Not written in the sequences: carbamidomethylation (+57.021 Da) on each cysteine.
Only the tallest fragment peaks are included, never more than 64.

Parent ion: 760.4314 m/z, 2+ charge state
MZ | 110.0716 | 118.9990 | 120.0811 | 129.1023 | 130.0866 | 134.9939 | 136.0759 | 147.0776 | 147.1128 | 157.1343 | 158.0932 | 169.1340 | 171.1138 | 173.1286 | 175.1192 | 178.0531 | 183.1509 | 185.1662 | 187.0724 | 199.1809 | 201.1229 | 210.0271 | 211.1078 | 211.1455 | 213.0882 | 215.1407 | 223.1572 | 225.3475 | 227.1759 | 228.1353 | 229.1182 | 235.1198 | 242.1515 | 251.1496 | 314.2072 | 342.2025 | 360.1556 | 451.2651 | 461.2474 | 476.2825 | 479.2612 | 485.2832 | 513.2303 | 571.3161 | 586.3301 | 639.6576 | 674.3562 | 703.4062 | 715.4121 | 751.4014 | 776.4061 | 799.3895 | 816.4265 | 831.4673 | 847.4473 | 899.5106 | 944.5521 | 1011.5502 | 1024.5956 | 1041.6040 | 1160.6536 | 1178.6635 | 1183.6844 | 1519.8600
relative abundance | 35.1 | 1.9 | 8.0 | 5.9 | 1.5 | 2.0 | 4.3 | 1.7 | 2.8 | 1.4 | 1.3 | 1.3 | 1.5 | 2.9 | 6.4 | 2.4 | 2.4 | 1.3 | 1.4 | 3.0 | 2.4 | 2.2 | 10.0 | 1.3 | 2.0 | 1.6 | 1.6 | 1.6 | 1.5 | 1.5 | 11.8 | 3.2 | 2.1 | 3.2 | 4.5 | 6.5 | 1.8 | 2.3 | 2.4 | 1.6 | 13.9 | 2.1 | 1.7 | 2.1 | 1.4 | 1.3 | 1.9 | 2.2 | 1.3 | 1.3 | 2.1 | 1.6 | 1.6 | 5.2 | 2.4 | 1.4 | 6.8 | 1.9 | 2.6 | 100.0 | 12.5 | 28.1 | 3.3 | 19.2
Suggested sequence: (ac)-SVIHPLQNLLTSR
Confidence: 99%
Runners-up: none
Modified residues: acetylation on the N-terminus | Molecular formula: C67H114N20O20 | Calculated monoisotopic mass: 1518.8518 Da | Error: -2.4 ppm | Intensity explained: 79% | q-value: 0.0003 | Neutral mass: 1518.848 Da | Residues the ladder does not order: S1-V2, N8-L9, L10-S12
Peak labels: y1 +R (175.1192) | y4 +LTS (476.2825) | y6 +NL (703.4062) | y7 +Q (831.4673) | y8 +L (944.5521) | y9 +P (1041.6040) | y10 +H (1178.6635) | b2 +(ac)-SV (229.1182) | b3 +I (342.2025) | b4 +H (479.2612) | y1-NH3 (158.0932) | y10-H2O (1160.6536) | b2-H2O (211.1078) | b4-H2O (461.2474) | a2 (201.1229) | a3 (314.2072) | a4 (451.2651) | prec (1519.8600) | int(PL-CO) (183.1509) | int(LL-CO) (199.1809) | int(PL) (211.1455) | int(LT) (215.1407) | int(IH-CO) (223.1572) | int(LL) (227.1759) | int(NL) (228.1353) | int(HP) (235.1198) | int(LQ) (242.1515) | int(IH) (251.1496) | imm. H (110.0716)

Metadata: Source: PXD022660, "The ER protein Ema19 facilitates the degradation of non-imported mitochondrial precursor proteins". Organisms in this study: Chlamydomonas reinhardtii and Saccharomyces cerevisiae. Sample conditions: material: cell lysate; medium: full medium with 2% glucose; extract: GFP-Trap co-immunoprecipitation, on-bead tryptic digest. The peptides result from digestion with trypsin. Measured on Q Exactive HF. Where isotope peaks gave a fragment's charge, it was converted to its singly charged m/z.